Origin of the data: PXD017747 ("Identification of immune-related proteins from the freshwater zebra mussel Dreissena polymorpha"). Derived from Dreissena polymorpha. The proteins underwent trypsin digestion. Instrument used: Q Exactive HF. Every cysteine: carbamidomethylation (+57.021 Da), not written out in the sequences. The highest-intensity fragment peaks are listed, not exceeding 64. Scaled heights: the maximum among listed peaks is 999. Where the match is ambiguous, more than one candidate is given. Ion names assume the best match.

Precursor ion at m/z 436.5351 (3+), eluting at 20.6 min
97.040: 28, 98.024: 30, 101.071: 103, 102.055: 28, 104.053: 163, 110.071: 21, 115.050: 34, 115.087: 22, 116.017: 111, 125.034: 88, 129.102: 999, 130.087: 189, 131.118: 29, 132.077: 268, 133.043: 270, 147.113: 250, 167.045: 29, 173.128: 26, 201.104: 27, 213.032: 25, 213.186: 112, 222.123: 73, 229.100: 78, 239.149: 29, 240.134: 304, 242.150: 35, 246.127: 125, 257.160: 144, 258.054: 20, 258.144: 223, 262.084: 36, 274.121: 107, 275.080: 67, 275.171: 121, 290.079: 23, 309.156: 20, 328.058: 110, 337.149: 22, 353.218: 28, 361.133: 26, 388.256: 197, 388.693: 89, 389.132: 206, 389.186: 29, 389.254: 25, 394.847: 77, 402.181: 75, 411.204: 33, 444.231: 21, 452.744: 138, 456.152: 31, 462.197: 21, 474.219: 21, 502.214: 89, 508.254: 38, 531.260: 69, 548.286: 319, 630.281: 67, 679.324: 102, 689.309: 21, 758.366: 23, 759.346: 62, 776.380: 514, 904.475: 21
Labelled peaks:
mz,ion
101.07,Q immonium
102.06,E immonium
104.05,M immonium
129.10,y1-18
130.09,y1-17
133.04,C(cam) immonium
147.11,y1
257.16,y2-18
258.05,b2-17
258.14,y2-17
275.08,b2
275.17,y2
388.26,y3
388.69,y6(2+)
389.13,internal PMC
402.18,internal CLQ
444.23,y7-17(2+)
452.74,y7(2+)
502.21,internal PMCL
508.25,y8-18(2+)
531.26,y4-17
548.29,y4
679.32,y5
759.35,y6-17
776.38,y6
904.48,y7
Proposed peptides:
1. NCEKPMCLQK | 0.99
Modified residues: only the fixed ones
Monoisotopic mass: 1306.5832 Da
Matched intensity: 67%
Bonds covered: 8 of 9
Stretches of unproven order: N1-C2